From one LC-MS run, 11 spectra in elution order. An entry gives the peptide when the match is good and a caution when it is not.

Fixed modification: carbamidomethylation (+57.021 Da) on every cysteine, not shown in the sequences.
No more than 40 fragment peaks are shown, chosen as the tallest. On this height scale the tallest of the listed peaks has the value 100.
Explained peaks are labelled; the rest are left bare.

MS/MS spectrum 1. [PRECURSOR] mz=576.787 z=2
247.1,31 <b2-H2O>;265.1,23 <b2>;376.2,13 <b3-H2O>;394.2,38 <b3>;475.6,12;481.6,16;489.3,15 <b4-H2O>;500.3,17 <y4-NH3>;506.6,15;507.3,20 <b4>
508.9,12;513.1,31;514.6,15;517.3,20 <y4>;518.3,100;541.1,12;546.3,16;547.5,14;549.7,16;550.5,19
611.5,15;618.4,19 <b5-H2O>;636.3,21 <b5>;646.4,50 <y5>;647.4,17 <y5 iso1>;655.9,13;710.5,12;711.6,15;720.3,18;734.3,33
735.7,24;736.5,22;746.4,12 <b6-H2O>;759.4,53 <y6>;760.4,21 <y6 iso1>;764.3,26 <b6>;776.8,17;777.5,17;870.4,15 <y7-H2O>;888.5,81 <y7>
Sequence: [+27.9949]-VHELEQQNK
Chance of being right: 0.85
PTMs: formylation on the N-terminus
Chemical formula: C48H77N15O18
Bonds covered: 5 of 8
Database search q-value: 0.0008
Observed mass: 1151.559 Da

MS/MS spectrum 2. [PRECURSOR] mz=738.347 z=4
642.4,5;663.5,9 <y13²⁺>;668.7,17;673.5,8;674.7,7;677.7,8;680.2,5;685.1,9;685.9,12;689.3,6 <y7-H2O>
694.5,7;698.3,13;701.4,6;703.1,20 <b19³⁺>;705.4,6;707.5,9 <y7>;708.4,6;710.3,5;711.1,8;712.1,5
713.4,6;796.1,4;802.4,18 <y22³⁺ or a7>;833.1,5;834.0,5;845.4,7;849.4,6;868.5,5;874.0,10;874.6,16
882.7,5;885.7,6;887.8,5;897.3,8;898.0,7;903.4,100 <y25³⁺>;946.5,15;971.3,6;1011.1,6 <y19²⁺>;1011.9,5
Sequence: LESSEQRVPCSTSYHSSGLHSSDGITK picked at isotope +1
Chance of being right: 0.90
PTMs: only the fixed ones
Chemical formula: C121H193N37O47S
Bonds covered: 5 of 26
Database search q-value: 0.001
Protein's organism: Mus musculus
Observed mass: 2949.359 Da (M+1 peak)

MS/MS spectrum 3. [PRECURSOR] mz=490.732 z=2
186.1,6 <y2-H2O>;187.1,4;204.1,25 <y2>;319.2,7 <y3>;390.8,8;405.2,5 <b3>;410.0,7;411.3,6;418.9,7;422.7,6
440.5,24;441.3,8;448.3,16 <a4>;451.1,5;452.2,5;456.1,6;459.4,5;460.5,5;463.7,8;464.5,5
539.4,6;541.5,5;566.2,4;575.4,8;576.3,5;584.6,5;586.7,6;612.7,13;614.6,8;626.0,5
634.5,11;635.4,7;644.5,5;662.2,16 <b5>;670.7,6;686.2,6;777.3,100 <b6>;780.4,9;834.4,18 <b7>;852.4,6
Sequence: [+27.9949]-RGYAWDGK
Chance of being right: 0.80
Observed mass: 979.449 Da

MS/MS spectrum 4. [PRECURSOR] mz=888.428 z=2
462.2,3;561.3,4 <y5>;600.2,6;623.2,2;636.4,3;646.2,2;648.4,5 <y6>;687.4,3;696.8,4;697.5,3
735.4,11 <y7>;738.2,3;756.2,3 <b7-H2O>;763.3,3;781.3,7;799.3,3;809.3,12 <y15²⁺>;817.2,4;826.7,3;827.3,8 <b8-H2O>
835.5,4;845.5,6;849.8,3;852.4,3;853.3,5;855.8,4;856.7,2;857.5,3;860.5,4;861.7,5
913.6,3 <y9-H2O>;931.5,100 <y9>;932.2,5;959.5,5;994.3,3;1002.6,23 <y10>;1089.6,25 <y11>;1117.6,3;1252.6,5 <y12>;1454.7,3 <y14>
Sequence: SAYS[+27.9949]SYSAPVSSSLSVR
Chance of being right: 0.45
Competing matches: SAYSS[+27.9949]YSAPVSSSLSVR 0.45
Positional isomers that this scan does not fully resolve.
Observed mass: 1774.841 Da

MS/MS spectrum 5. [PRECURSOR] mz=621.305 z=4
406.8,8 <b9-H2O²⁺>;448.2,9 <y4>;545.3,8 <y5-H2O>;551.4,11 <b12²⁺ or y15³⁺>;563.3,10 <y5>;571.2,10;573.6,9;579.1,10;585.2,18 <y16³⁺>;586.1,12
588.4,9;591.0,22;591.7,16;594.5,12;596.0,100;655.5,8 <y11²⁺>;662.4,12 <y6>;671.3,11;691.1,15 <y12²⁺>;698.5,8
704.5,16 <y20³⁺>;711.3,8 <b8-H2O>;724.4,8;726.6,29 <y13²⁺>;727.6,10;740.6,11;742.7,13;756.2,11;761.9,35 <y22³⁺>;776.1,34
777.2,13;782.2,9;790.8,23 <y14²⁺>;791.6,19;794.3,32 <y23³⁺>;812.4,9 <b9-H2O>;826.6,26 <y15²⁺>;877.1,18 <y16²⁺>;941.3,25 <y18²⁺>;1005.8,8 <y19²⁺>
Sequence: TPGDTEGATAEAAKKEFDVDTLSK picked at isotope +1
Chance of being right: 0.99
PTMs: none
Chemical formula: C105H169N27O42
Bonds covered: 14 of 23
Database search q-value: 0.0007
Protein's organism: Mus musculus
Observed mass: 2481.191 Da (M+1 peak)

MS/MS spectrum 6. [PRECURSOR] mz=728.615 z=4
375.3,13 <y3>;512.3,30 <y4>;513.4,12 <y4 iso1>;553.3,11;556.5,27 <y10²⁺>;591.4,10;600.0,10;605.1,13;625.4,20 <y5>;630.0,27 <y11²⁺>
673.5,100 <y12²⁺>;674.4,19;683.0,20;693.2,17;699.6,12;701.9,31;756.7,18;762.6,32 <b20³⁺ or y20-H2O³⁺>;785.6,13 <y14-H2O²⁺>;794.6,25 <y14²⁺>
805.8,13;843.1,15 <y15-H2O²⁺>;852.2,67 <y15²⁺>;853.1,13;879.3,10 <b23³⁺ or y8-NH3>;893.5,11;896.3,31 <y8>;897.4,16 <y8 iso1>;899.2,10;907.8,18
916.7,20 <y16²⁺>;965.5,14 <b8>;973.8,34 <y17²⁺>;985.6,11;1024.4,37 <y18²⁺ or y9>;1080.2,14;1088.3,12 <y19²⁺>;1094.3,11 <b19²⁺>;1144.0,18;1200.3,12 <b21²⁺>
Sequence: AKFNFQQTNEDELSFSKGDVIHVTR picked at isotope +1
Chance of being right: 0.95
PTMs: none
Chemical formula: C128H196N36O42
Bonds covered: 13 of 24
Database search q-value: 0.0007
Observed mass: 2910.431 Da (M+1 peak)

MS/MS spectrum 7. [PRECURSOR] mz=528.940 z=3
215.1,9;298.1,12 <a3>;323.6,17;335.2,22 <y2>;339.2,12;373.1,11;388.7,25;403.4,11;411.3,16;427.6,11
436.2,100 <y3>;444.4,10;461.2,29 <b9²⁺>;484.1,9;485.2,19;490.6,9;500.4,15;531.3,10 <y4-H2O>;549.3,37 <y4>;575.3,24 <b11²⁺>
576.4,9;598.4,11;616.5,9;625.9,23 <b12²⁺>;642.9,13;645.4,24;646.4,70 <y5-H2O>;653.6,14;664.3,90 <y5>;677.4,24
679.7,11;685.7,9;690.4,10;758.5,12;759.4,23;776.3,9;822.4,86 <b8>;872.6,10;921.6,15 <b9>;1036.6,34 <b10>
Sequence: [+27.9949]-VPTPNVSVVDLTCR
Chance of being right: 0.30
Competing matches: VPTPNVS[+27.9949]VVDLTCR 0.05
Positional isomers that this scan does not fully resolve.
Observed mass: 1583.798 Da

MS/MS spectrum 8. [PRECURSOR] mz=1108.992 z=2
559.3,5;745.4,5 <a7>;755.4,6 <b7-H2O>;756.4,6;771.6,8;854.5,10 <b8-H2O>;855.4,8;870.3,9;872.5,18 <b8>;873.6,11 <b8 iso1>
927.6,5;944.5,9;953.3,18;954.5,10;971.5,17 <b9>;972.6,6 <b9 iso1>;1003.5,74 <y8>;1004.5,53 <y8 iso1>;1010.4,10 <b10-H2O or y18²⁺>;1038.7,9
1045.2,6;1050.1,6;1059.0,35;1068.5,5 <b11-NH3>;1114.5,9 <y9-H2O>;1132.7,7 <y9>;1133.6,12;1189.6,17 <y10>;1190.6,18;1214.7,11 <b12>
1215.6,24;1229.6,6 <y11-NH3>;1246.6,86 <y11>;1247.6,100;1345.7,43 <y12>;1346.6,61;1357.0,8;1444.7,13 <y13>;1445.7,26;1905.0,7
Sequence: TPN[+0.9840]GCELVVGGEPQCWAEGR
Chance of being right: 0.80
Observed mass: 2215.969 Da

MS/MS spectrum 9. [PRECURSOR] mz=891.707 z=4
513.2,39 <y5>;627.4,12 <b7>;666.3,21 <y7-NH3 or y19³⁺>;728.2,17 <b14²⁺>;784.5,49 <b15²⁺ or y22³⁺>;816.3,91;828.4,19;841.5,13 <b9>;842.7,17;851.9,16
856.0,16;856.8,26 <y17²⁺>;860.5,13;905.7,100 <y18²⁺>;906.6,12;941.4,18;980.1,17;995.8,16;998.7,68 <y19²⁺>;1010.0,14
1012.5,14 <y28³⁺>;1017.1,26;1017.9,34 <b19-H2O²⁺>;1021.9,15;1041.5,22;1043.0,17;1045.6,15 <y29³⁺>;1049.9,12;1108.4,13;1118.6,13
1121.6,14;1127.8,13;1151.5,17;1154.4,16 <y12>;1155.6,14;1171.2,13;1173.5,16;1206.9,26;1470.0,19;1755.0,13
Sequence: TAGAQVVLTDQELQLWPSDLDKPSASEGLPPGSR picked at isotope +1
Chance of being right: 0.90
PTMs: none
Chemical formula: C155H248N42O54
Bonds covered: 10 of 33
Protein's organism: Mus musculus
Observed mass: 3562.799 Da (M+1 peak)

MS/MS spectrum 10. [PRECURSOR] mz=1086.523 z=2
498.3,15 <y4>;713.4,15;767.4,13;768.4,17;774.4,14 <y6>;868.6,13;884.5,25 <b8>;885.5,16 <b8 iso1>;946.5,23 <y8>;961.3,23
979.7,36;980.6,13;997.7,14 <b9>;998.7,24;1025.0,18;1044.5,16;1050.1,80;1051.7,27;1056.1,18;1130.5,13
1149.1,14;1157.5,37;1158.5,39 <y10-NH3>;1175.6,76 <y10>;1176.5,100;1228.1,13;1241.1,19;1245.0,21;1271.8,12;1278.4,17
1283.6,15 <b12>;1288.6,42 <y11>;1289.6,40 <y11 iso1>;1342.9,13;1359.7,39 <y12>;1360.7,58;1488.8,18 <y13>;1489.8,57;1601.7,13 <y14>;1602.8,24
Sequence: VTEQLIEAIS[+27.9949]NGDFESYTK
Chance of being right: 0.85
PTMs: formylation on S10
Chemical formula: C95H146N22O36
Bonds covered: 9 of 18
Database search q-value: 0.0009
Observed mass: 2171.031 Da

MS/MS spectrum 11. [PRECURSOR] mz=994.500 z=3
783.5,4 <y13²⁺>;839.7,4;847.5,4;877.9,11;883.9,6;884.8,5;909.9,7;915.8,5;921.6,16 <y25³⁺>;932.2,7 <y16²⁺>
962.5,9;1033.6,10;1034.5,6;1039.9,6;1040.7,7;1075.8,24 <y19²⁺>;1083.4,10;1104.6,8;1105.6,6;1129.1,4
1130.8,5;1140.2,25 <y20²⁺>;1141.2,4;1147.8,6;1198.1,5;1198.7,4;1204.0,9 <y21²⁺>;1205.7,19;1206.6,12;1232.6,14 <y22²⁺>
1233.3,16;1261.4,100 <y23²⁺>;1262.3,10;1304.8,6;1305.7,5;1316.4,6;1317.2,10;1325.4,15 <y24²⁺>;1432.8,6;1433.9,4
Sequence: AFLQGGQEATDIALLLRDLETSCSDTR picked at isotope +1
Chance of being right: 0.90
PTMs: only the fixed ones
Chemical formula: C125H206N36O46S
Bonds covered: 9 of 26
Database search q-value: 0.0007
Protein's organism: Mus musculus
Observed mass: 2980.478 Da (M+1 peak)

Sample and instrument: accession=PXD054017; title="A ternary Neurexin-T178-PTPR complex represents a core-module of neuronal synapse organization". The study's record names Mus musculus and Rattus norvegicus. Multi-epitope affinity purifications with many antibodies against synaptic proteins, using solubilized mouse brain membranes, were analysed by label-free MS to map trans-synaptic protein networks; IgG and target-knockout APs serve as negative controls. Knockdown of the tetraspanin T178B in cultured neurons tested its role in the Neurexin-T178-PTPR core module. Sample conditions: material: brain membrane fraction; treatment: affinity purification with anti-GBRG2; method: Orbitrap Elite, CID top10. Digestion of the proteins employed trypsin. Low-resolution MS/MS; allow 0.5 m/z on fragment masses.